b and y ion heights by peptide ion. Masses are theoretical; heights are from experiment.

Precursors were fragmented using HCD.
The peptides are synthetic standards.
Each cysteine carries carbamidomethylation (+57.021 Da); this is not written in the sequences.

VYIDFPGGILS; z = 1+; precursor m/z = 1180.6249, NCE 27
263.1390 6 b2
376.2231 1 b3
491.2500 9 b4
543.3137 100 y6
638.3184 9 b5
690.3821 15 y7
735.3712 3 b6
792.3926 1 b7
805.4091 1 y8
849.4141 11 b8
918.4931 1 y9
962.4982 17 b9
1075.5823 5 b10

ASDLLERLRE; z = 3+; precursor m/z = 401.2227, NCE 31
148.0604 2 y1
159.0764 8 b2
274.1034 2 b3
287.1770 7 y4 2+
351.6983 3 y5 2+
408.2403 10 y6 2+
417.2456 3 y3
464.7823 56 y7 2+
522.2958 67 y8 2+
565.8118 100 y9 2+

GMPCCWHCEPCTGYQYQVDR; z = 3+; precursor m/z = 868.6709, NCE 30
175.1190 60 y1
189.0692 9 b2
290.1459 23 y2
389.2143 27 y3
517.2729 35 y4
680.3362 83 y5
693.8090 76 y11 2+
808.3948 68 y6
906.8751 22 y14 2+
971.4581 47 y7
999.9147 6 y15 2+
1028.4796 100 y8
1079.9301 15 y16 2+
1129.5272 67 y9
1159.9453 26 y17 2+
1208.4717 85 y18 2+
1218.3948 8 b9
1289.5579 20 y10
1386.6107 72 y11
1515.6533 8 y12
1675.6840 15 y13